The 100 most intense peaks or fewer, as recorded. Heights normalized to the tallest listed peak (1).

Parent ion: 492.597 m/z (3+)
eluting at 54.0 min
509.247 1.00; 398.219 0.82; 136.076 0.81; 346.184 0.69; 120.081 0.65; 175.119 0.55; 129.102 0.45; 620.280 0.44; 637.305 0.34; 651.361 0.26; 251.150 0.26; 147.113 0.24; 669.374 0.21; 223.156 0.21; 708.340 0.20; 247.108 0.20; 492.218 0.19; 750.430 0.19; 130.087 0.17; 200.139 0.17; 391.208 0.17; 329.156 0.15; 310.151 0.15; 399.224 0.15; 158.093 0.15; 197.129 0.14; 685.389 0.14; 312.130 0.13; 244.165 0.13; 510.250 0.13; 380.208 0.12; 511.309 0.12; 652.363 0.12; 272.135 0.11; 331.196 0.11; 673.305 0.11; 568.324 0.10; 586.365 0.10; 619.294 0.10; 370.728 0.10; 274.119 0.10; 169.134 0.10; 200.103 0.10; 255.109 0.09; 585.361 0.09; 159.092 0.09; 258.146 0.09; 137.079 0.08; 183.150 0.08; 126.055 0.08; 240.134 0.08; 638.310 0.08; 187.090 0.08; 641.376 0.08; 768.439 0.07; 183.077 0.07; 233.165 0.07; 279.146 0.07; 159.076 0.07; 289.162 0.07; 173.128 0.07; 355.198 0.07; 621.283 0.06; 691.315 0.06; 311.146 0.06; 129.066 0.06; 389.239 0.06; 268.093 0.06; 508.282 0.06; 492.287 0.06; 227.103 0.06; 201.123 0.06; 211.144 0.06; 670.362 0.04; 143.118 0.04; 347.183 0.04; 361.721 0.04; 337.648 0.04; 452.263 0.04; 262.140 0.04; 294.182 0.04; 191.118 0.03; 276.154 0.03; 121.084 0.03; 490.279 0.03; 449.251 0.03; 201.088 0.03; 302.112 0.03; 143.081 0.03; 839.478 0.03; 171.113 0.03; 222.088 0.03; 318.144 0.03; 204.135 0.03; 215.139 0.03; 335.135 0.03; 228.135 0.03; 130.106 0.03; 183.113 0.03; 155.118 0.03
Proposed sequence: FIHIGTVAQYGNR
Certainty: 0.99
PTMs: none
Calculated mass: 1474.7681 Da
Share of listed intensity explained: 64%
Bonds covered: 9 of 12
Protein match: Conserved domain protein (TDE_1038, Q73NW4)
Protein positions: 122-134
Order not shown by the fragments: F1-H3, I4-G5
Marked peaks: imm. F (120.081); imm. F iso1 (121.084); imm. Y (136.076); imm. Y iso1 (137.079); internal IG-CO (143.118); y1-NH3+ (158.093); internal GT (159.076); internal IG (171.113); internal TV-CO (173.128); y1+ (175.119); internal TV-H2O (183.113); internal AQ (200.103); internal TV (201.123); internal IH-CO (223.156); a2+ (233.165); internal GTV-H2O (240.134); internal IH (251.150); internal GTV (258.146); y2-NH3+ (272.135); y2+ (289.162); y3-NH3+ (329.156); internal YGN (335.135); y3+ (346.184); y3+ iso1 (347.183); b3-H2O+ (380.208); b3+ (398.219); b3+ iso1 (399.224); y4+ (509.247); y4+ iso1 (510.250); b5+ (568.324); y5-NH3+ (620.280); y5-NH3+ iso1 (621.283); y5+ (637.305); y5+ iso1 (638.310); a6+ (641.376); b6-H2O+ (651.361); b6-H2O+ iso1 (652.363); b6+ (669.374); y6-NH3+ (691.315); y6+ (708.340); b7-H2O+ (750.430); b7+ (768.439); b8+ (839.478)

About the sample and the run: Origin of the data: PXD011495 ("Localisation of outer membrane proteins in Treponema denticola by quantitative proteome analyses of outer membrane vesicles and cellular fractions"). The sample is from Treponema denticola ATCC 35405. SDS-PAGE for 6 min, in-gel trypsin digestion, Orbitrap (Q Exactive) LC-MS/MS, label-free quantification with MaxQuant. The sample: strain: ATCC 35405. Enzymatic digestion was performed using trypsin. Run on Q Exactive, fragmented with HCD.